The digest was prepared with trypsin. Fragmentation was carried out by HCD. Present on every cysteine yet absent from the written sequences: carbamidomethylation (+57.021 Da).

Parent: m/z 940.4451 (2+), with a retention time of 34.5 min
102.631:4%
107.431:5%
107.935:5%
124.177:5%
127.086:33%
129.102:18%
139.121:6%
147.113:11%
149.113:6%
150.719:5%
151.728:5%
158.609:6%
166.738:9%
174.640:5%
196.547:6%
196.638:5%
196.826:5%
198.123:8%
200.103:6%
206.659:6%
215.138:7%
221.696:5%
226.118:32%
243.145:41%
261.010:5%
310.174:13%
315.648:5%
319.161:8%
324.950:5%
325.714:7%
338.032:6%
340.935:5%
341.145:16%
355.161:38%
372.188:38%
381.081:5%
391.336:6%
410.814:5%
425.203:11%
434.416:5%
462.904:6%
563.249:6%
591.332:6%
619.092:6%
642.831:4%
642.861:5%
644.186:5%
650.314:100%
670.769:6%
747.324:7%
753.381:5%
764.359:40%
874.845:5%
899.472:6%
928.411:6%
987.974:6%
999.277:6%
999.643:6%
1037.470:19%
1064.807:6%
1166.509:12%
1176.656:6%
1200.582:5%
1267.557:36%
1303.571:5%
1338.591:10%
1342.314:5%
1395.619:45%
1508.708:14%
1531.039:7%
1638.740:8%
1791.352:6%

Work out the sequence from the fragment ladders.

Precursor: m/z 940.4451; charge: 2+; neutral mass: 1878.876 Da.

The y series goes from the C-terminus, and its starting value is water plus a proton (19.018):
y1 147.113: +128.095 = K
y2 310.174: +163.061 = Y
y3 425.203: +115.029 = D
y5 650.314: +225.111 = a gap (could be P + Q, in either order)
y6 764.359: +114.045 = N
y8 1037.470: +273.111 = a gap (could be C(+57.02) + L/I, or S + W, in either order)
y9 1166.509: +129.039 = E
y10 1267.557: +101.048 = T
y11 1338.591: +71.034 = A
y12 1395.619: +57.028 = G
y13 1508.708: +113.089 = L/I
Subtract the last y ion from the whole peptide (MH+): 371.17 = a stretch of undetermined residues

b ladder, starting at 1.007 for a proton, read from the N-terminus:
b2 243.145: +242.138 = a gap (could be E + L/I, or K + N, in either order)
b3 372.188: +129.043 = E

Together the steps give <242.138>ELGATE<273.111>N<225.111>DYK, with each open stretch written as its mass. Any L could be I.

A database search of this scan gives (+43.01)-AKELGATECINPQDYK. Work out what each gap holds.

- (+43.01)-AK: calculated 242.138, observed 242.138
- C(+57.02)I: calculated 273.115, observed 273.111
- PQ: calculated 225.111, observed 225.111
The whole peptide comes to 1878.878 Da, against 1878.876 measured.

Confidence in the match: high
Labelled peaks: {"y1-H2O": 129.102, "y1": 147.113, "b2-NH3": 226.118, "b2": 243.145, "y2": 310.174, "internal PQD": 341.145, "b3-NH3": 355.161, "b3": 372.188, "y3": 425.203, "y5": 650.314, "y6-NH3": 747.324, "y6": 764.359, "y8": 1037.470, "y9": 1166.509, "y10": 1267.557, "y11": 1338.591, "y12": 1395.619, "y13": 1508.708}